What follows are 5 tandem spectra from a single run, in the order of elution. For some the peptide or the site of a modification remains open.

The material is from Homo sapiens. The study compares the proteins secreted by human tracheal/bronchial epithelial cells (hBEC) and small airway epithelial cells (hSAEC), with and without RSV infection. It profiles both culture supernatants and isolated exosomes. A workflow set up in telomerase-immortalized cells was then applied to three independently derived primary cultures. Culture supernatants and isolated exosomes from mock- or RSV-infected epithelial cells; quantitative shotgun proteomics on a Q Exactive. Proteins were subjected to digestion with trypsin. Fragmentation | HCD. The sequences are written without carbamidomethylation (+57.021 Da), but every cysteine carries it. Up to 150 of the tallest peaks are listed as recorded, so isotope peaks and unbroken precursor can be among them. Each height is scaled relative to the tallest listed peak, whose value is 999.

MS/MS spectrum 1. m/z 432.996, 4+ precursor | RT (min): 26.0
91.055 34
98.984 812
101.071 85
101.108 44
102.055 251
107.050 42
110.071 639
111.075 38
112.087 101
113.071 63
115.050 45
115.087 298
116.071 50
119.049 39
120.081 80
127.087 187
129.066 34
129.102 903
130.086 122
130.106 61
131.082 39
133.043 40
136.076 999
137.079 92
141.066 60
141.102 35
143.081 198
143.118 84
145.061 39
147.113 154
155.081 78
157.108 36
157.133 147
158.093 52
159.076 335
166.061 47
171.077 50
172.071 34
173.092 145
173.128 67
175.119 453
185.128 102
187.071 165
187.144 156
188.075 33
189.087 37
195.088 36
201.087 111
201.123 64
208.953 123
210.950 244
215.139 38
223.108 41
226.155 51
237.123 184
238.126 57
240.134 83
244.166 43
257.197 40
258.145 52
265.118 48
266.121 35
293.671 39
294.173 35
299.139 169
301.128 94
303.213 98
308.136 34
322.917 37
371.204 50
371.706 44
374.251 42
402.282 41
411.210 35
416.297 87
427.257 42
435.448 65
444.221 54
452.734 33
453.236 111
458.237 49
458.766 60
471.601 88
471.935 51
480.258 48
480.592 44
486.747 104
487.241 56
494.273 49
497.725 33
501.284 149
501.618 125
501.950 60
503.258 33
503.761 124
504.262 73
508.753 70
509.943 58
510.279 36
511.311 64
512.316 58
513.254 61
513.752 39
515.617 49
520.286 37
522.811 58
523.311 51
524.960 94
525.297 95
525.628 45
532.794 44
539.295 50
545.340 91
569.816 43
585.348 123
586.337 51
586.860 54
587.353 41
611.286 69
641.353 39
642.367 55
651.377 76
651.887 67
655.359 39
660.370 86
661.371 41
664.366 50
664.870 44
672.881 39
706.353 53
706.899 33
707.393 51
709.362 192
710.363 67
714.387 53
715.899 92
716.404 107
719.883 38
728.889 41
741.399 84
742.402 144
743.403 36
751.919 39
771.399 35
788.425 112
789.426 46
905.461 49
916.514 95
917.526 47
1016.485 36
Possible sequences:
#1 [+43.0058]-IAAEEKKKQDELKR, 0.99
Source protein: ATP synthase F(0) complex subunit e, mitochondrial (ATP5ME, P56385) | Position in protein: 43-56 | Neutral mass: 1727.955 Da
Interpreted peaks: [(101.07, "immonium Q"), (101.11, "immonium K"), (102.06, "immonium E"), (112.09, "immonium R-NH3"), (129.10, "a1+"), (130.11, "a1+ isotope"), (157.11, "y1-H2O+"), (158.09, "y1-NH3+"), (175.12, "y1+"), (303.21, "y2+"), (416.30, "y3+"), (458.77, "y7++"), (501.28, "y12+++"), (501.62, "y12+++ isotope"), (501.95, "y12+++ 2nd isotope"), (522.81, "y8++"), (523.31, "y8++ isotope"), (524.96, "y13+++"), (525.30, "y13+++ isotope"), (525.63, "y13+++ 2nd isotope"), (545.34, "y4+"), (586.86, "y9++"), (651.38, "y10++"), (660.37, "y5+"), (661.37, "y5+ isotope"), (706.90, "y11-H2O++"), (707.39, "y11-NH3++"), (715.90, "y11++"), (716.40, "y11++ isotope"), (771.40, "y6-NH3+"), (788.43, "y6+"), (789.43, "y6+ isotope"), (916.51, "y7+"), (917.53, "y7+ isotope")]

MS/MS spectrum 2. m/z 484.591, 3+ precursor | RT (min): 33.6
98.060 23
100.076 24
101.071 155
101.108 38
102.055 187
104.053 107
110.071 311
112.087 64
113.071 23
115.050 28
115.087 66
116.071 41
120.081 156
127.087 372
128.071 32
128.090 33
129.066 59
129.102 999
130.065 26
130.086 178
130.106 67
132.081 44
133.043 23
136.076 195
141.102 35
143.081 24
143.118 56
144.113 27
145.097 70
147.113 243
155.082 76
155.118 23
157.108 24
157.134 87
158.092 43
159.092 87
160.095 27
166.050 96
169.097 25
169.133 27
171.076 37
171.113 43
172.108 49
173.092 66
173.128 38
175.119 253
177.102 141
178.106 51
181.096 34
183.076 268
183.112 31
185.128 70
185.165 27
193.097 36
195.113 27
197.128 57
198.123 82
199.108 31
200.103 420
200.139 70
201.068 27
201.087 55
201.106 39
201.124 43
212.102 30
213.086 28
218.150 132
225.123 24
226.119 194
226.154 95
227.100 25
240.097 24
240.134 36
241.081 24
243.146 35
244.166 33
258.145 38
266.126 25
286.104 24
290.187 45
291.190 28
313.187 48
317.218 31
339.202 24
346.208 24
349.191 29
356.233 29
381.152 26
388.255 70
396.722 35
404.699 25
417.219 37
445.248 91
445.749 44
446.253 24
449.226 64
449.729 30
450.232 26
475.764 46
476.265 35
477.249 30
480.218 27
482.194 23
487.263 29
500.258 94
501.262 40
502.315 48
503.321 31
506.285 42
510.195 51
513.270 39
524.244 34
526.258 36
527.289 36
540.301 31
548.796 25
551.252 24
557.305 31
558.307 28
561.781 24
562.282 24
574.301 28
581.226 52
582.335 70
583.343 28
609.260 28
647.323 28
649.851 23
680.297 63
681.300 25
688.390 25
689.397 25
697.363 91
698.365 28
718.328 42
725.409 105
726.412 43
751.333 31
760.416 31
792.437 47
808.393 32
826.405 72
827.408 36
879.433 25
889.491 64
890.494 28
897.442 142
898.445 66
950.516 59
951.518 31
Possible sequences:
#1 [+43.0058]-AQLAKAEDGHAVAK, 0.50
#2 AQLAK[+43.0058]AEDGHAVAK, 0.45
Source protein: Lamin-B2 (LMNB2, Q03252) | Position in protein: 182-195 | Neutral mass: 1450.751 Da
Interpreted peaks (best match): [(101.07, "immonium Q"), (101.11, "immonium K"), (102.06, "immonium E"), (110.07, "immonium H"), (115.05, "b1+"), (129.10, "y1-H2O+"), (130.09, "y1-NH3+"), (130.11, "y1-H2O+ isotope"), (147.11, "y1+"), (200.14, "y2-H2O+"), (201.12, "y2-NH3+"), (218.15, "y2+"), (317.22, "y3+"), (388.26, "y4+"), (404.70, "y8-H2O++"), (449.23, "y9++"), (449.73, "y9++ isotope"), (450.23, "y9++ 2nd isotope"), (513.27, "y10++"), (524.24, "b10-NH3++"), (548.80, "y11++"), (582.34, "y6+"), (583.34, "y6+ isotope"), (697.36, "y7+"), (698.37, "y7+ isotope"), (808.39, "y8-H2O+"), (826.41, "y8+"), (827.41, "y8+ isotope"), (879.43, "y9-H2O+"), (897.44, "y9+"), (898.45, "y9+ isotope")]

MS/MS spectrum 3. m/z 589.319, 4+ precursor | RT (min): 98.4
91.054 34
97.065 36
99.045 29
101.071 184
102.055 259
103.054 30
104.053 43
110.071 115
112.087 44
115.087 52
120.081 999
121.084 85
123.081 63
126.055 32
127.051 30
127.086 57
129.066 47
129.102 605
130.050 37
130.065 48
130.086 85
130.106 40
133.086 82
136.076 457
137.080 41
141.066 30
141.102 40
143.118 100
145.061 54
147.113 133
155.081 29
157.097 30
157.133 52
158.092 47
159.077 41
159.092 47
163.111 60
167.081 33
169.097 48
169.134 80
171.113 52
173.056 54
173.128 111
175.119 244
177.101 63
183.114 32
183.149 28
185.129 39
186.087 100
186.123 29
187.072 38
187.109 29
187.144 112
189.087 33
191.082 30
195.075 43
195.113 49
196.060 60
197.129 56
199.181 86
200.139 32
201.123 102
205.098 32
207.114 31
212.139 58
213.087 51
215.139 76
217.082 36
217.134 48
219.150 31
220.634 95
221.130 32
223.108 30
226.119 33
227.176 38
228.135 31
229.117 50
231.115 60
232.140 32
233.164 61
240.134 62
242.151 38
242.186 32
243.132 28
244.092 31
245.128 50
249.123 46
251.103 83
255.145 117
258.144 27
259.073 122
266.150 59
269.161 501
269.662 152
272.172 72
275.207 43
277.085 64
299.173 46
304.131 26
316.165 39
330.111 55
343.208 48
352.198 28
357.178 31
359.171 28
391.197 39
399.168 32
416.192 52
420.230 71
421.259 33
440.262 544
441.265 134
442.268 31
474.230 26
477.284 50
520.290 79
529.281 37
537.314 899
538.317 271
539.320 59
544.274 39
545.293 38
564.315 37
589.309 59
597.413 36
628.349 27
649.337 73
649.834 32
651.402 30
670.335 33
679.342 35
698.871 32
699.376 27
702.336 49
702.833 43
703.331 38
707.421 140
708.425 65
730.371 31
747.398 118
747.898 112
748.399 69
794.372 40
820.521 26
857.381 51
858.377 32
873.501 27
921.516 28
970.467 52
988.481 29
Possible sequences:
#1 EM[+15.9949]AGDNKLLGQFTLIGIPPAPR, 0.90
Source protein: Stress-70 protein, mitochondrial (HSPA9, P38646) | Position in protein: 492-513 | Neutral mass: 2353.247 Da
Interpreted peaks: [(101.07, "immonium Q"), (102.06, "a1+"), (104.05, "immonium M"), (112.09, "immonium R-NH3"), (120.08, "immonium F"), (121.08, "immonium F isotope"), (129.07, "int(AG)"), (141.10, "int(PA-CO)"), (143.12, "int(LG-CO)"), (145.06, "int(GD-CO)"), (158.09, "y1-NH3+"), (169.10, "int(PA)"), (171.11, "int(LG)"), (173.06, "int(GD)"), (175.12, "y1+"), (186.09, "int(GQ)"), (187.14, "int(TL-CO)"), (195.11, "int(PP)"), (197.13, "int(TL-H2O)"), (199.18, "int(LL-CO)"), (213.09, "b2-CH4SO+"), (215.14, "int(TL)"), (220.63, "y4++"), (221.13, "int(FT-CO)"), (227.18, "int(LL)"), (231.12, "int(FT-H2O)"), (242.19, "int(KL)"), (244.09, "int(AGD)"), (249.12, "int(FT)"), (255.15, "y2-NH3+"), (259.07, "b2-H2O+"), (266.15, "int(PPA)"), (269.16, "y5++"), (269.66, "y5++ isotope"), (272.17, "y2+"), (277.09, "b2+"), (299.17, "int(LGQ)"), (330.11, "b3-H2O+"), (343.21, "y3+"), (440.26, "y4+"), (441.27, "y4+ isotope"), (442.27, "y4+ 2nd isotope"), (520.29, "y5-NH3+"), (537.31, "y5+"), (538.32, "y5+ isotope"), (539.32, "y5+ 2nd isotope"), (702.34, "b13-H2O++"), (702.83, "b13-H2O++ isotope"), (703.33, "b13-H2O++ 2nd isotope"), (707.42, "y7+"), (708.43, "y7+ isotope"), (857.38, "b8-H2O+"), (858.38, "b8-H2O+ isotope"), (970.47, "b9-H2O+"), (988.48, "b9+")]

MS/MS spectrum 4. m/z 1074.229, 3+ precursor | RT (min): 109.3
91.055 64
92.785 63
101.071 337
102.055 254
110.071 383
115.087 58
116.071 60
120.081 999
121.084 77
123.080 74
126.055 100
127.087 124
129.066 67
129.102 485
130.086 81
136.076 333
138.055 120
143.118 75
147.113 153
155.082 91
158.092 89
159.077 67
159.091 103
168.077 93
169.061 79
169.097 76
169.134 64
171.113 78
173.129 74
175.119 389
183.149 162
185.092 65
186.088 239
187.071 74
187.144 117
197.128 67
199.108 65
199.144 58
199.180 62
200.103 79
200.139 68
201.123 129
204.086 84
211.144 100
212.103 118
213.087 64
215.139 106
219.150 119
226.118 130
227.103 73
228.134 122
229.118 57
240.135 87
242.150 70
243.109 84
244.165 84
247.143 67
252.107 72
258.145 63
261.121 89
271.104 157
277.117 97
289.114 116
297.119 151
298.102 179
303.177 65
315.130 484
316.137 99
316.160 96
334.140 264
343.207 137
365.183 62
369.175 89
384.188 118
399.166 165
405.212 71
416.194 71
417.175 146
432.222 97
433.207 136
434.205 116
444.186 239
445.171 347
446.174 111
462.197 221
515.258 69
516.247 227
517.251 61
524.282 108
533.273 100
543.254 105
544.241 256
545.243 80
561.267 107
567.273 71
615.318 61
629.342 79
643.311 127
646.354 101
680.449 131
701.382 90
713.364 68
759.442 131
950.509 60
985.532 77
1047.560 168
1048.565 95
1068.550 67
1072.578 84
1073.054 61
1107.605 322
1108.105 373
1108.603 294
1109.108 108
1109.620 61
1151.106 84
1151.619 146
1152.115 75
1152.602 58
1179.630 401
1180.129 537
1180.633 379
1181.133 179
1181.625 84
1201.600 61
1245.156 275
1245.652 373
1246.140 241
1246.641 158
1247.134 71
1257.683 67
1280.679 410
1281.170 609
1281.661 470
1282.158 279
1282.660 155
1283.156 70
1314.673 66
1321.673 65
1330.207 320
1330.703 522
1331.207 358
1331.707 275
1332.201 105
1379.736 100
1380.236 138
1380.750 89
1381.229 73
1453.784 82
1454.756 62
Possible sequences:
#1 QGEFVVAMGSPFALQNTITSGIVSSAQRPAR at M+1, 0.90
Source protein: Serine protease HTRA2, mitochondrial (HTRA2, O43464) | Position in protein: 253-283 | Neutral mass: 3219.665 Da (M+1 peak)
Interpreted peaks: [(101.07, "a1+"), (102.06, "immonium E"), (120.08, "immonium F"), (121.08, "immonium F isotope"), (143.12, "int(VA-CO)"), (158.09, "a2+"), (159.08, "int(SA)"), (168.08, "b2-H2O+"), (169.06, "b2-NH3+"), (169.10, "int(PA)"), (171.11, "int(VA)"), (175.12, "y1+"), (185.09, "int(SP)"), (186.09, "b2+"), (187.07, "int(GE)"), (187.14, "int(TI-CO)"), (197.13, "int(TI-H2O)"), (199.14, "int(VV)"), (200.10, "int(AQ)"), (215.14, "int(TI)"), (219.15, "int(FV-CO)"), (240.14, "int(SGI-H2O)"), (242.15, "int(LQ)"), (243.11, "int(QN)"), (247.14, "int(FV)"), (258.15, "int(SGI)"), (277.12, "int(EF)"), (297.12, "b3-H2O+"), (298.10, "b3-NH3+"), (315.13, "b3+"), (316.14, "b3+ isotope"), (334.14, "int(GEF)"), (343.21, "y3+"), (433.21, "int(GEFV)"), (434.21, "a4+"), (444.19, "b4-H2O+"), (445.17, "b4-NH3+"), (446.17, "b4-NH3+ isotope"), (462.20, "b4+"), (533.27, "a5+"), (543.25, "b5-H2O+"), (544.24, "b5-NH3+"), (545.24, "b5-NH3+ isotope"), (561.27, "b5+"), (643.31, "b6-NH3+"), (713.36, "b7-H2O+"), (985.53, "y19++"), (1107.61, "y21++"), (1108.11, "y21++ isotope"), (1108.60, "y21++ 2nd isotope"), (1109.11, "y21++ 3rd isotope"), (1151.11, "y22++"), (1179.63, "y23++"), (1180.13, "y23++ isotope"), (1180.63, "y23++ 2nd isotope"), (1181.13, "y23++ 3rd isotope"), (1245.16, "y24++"), (1245.65, "y24++ isotope"), (1280.68, "y25++"), (1321.67, "y26-NH3++"), (1330.21, "y26++"), (1330.70, "y26++ isotope"), (1331.21, "y26++ 2nd isotope"), (1331.71, "y26++ 3rd isotope"), (1379.74, "y27++"), (1380.24, "y27++ isotope"), (1380.75, "y27++ 2nd isotope")]

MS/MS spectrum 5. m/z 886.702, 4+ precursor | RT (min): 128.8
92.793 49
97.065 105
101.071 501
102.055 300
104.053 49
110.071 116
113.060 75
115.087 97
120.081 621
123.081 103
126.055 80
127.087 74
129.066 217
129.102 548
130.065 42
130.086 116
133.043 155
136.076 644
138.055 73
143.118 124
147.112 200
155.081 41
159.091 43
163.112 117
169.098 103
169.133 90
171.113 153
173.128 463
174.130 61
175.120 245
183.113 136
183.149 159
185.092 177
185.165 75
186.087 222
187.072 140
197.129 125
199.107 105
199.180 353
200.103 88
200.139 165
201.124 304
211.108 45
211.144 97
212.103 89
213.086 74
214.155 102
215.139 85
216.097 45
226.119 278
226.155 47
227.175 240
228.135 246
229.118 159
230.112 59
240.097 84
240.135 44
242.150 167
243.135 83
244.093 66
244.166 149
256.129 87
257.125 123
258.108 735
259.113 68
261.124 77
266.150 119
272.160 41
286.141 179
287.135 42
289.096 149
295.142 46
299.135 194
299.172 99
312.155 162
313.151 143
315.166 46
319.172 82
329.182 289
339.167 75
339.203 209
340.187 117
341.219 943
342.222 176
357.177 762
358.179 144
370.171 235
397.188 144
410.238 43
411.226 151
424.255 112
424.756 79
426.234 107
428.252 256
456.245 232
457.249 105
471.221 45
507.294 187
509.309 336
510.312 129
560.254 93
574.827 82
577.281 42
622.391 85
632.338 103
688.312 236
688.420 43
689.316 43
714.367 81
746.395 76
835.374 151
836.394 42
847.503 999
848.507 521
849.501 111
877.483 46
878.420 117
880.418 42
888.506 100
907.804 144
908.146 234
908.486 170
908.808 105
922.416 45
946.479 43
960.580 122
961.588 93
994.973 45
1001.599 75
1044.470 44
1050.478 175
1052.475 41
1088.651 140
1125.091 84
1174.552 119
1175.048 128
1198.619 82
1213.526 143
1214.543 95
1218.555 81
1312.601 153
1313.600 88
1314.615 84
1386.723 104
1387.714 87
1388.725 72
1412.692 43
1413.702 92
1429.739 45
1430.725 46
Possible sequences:
#1 AGEVVPPAMYQFSQYVCQQTGLQIPQLPAPPK at M+1, 0.90
Source protein: MICOS complex subunit MIC13 (MICOS13, Q5XKP0) | Position in protein: 44-75 | Neutral mass: 3542.779 Da (M+1 peak)
Interpreted peaks: [(101.07, "a2+"), (102.06, "immonium E"), (104.05, "immonium M"), (120.08, "immonium F"), (129.07, "b2+"), (129.10, "y1-H2O+"), (130.09, "y1-NH3+"), (133.04, "immonium C(cam)"), (136.08, "immonium Y"), (147.11, "y1+"), (171.11, "y3++"), (226.16, "y2-H2O+"), (230.11, "a3+"), (240.10, "b3-H2O+"), (244.17, "y2+"), (258.11, "b3+"), (259.11, "b3+ isotope"), (266.15, "int(PPA)"), (272.16, "int(TGL)"), (286.14, "int(GEV)"), (287.14, "int(QTG)"), (299.17, "int(GLQ)"), (329.18, "a4+"), (339.17, "b4-H2O+"), (339.20, "int(QIP)"), (341.22, "y3+"), (342.22, "y3+ isotope"), (357.18, "b4+"), (358.18, "b4+ isotope"), (397.19, "int(PPAM)"), (410.24, "int(QLPA)"), (424.26, "y8++"), (424.76, "y8++ isotope"), (428.25, "a5+"), (456.25, "b5+"), (457.25, "b5+ isotope"), (507.29, "int(PQLPA)"), (509.31, "y5+"), (510.31, "y5+ isotope"), (560.25, "int(PPAMY)"), (622.39, "y6+"), (632.34, "b7-H2O+"), (688.31, "int(PPAMYQ)"), (689.32, "int(PPAMYQ) isotope"), (847.50, "y8+"), (848.51, "y8+ isotope"), (960.58, "y9+"), (961.59, "y9+ isotope"), (1088.65, "y10+")]